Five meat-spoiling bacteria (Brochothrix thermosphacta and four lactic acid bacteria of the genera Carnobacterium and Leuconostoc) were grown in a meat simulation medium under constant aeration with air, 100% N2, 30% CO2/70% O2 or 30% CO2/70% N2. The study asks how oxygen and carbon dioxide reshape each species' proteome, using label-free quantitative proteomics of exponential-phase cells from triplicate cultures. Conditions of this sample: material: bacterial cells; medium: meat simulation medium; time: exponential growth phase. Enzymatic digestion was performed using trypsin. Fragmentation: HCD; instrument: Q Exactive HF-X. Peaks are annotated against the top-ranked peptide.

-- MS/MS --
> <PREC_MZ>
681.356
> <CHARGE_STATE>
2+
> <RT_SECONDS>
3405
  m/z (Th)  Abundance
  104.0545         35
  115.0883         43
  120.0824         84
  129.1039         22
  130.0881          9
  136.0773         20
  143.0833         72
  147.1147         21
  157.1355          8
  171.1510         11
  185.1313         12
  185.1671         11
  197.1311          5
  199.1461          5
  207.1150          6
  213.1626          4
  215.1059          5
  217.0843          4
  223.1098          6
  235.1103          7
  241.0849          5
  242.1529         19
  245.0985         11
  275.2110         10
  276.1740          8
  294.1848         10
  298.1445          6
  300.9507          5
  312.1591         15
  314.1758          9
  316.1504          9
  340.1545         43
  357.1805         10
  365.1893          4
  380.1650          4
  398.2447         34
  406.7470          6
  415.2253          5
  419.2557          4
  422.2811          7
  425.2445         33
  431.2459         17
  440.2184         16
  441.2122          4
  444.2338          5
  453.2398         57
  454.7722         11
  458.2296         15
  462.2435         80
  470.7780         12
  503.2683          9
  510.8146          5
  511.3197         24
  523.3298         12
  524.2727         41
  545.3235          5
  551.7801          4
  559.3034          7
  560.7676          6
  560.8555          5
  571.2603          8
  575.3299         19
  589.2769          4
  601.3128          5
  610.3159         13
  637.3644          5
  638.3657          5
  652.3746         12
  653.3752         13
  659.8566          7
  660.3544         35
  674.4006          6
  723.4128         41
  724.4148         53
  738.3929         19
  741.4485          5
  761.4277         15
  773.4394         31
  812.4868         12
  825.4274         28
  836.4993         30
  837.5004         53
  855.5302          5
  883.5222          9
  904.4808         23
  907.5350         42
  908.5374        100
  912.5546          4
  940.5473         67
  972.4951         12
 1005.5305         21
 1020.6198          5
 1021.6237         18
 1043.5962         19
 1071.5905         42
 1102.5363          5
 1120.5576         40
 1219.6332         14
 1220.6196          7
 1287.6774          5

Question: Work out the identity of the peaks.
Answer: y1 +K at 147.11, y2 +F at 294.18, y3 +H at 431.25, y4 +Q at 559.30, y5 +T at 660.35, y6 +I at 773.44, y7 +M at 904.48, y8 +T at 1005.53, y8++ at 503.27, y9 +D at 1120.56, y10 +V at 1219.63, y10++ at 610.32, b1 +(carb)-V at 143.08, b2 +V at 242.15, b3 +D at 357.18, b4 +T at 458.23, b5 +M at 589.28, y1-H2O at 129.10, y1-NH3 at 130.09, y2-H2O at 276.17, y7-NH3++ at 444.23, y9-H2O++ at 551.78, y10-H2O++ at 601.31, b4-H2O at 440.22, b5-H2O at 571.26, a1 at 115.09, M immonium at 104.05, F immonium at 120.08

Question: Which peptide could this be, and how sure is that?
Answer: {"(carb)-VVDTMITQHFK": "90%"}